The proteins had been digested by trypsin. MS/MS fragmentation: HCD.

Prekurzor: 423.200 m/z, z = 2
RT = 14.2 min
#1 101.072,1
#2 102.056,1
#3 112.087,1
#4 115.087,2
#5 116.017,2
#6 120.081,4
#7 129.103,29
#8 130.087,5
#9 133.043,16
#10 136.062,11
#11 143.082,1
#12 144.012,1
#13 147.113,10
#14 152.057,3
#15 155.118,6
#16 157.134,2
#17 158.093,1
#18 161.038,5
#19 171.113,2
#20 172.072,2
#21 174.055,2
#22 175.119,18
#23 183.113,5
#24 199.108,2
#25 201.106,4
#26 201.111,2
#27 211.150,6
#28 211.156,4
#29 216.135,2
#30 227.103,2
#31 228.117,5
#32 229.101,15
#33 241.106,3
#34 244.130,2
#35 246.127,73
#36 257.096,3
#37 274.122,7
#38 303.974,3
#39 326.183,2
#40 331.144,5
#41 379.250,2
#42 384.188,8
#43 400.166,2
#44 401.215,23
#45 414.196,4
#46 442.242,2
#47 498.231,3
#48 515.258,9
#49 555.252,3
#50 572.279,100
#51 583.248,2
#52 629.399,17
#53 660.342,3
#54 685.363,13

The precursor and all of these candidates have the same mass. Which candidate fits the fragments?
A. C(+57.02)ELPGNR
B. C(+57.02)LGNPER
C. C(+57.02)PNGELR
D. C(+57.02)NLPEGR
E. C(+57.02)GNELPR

The answer is B.

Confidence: 0.99
Peak identities: 175.119 is y1+ | 401.215 is y3+ | 515.258 is y4+ | 572.279 is y5+ | 685.363 is y6+ | 274.122 is b2+ | 331.144 is b3+ | 158.093 is y1-NH3+ | 384.188 is y3-NH3+ | 498.231 is y4-NH3+ | 555.252 is y5-NH3+ | 133.043 is a1+ | 246.127 is a2+ | 414.196 is p-H2O++ | 171.113 is internal LG | 172.072 is internal GN | 199.108 is internal PE-CO | 227.103 is internal PE | 102.056 is immonium E | 112.087 is immonium R-NH3